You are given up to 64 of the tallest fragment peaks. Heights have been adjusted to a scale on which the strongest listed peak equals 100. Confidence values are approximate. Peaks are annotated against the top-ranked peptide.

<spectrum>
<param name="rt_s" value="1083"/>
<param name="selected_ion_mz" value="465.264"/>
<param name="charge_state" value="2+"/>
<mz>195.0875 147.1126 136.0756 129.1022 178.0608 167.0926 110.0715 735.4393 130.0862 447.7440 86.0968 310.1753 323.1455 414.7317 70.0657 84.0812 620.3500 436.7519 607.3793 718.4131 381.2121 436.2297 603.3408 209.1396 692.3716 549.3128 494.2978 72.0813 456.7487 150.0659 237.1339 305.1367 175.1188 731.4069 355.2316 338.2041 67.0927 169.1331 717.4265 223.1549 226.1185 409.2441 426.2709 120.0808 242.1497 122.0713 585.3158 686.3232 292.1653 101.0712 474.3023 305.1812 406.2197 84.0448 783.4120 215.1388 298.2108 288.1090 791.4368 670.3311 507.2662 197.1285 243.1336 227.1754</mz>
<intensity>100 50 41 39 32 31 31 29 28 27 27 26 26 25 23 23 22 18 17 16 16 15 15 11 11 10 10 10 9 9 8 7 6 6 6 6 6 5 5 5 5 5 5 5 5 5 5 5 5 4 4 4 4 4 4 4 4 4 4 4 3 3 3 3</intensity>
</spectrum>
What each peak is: 84.0448 immonium Q-NH3, 84.0812 immonium K-NH3, 86.0968 immonium L/I, 101.0712 immonium Q, 110.0715 immonium H, 129.1022 y(1)-H2O+, 130.0862 y(1)-NH3+, 136.0756 immonium Y, 147.1126 y(1)+, 167.0926 a(2)+, 195.0875 b(2)+, 227.1754 internal-LL, 242.1497 internal-QL, 292.1653 y(2)-H2O+, 298.2108 internal-LLA, 305.1367 b(3)-H2O+, 310.1753 y(2)+, 323.1455 b(3)+, 355.2316 internal-QLL, 381.2121 y(3)+, 426.2709 internal-QLLA, 436.2297 b(4)+, 436.7519 y(7)++, 456.7487 prec-NH3++, 494.2978 y(4)+, 549.3128 b(5)+, 607.3793 y(5)+, 620.3500 b(6)+, 718.4131 y(6)-NH3+, 735.4393 y(6)+, 783.4120 b(7)+
Putative peptide: GHQLLAYK (almost certain)
Formula: C43H68N12O11
Calculated mass: 928.5131 Da
Cleavages seen: 7 of 7
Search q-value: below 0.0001
Order not fixed by the main ion series: none

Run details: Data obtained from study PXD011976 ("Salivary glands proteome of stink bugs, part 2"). Sample origin: Nezara viridula. Recorded for this sample: material: salivary glands; sex and stage: mature female; extract: soluble protein extract, trypsin digest. Protease for the digest: trypsin. Measured on Q Exactive Plus.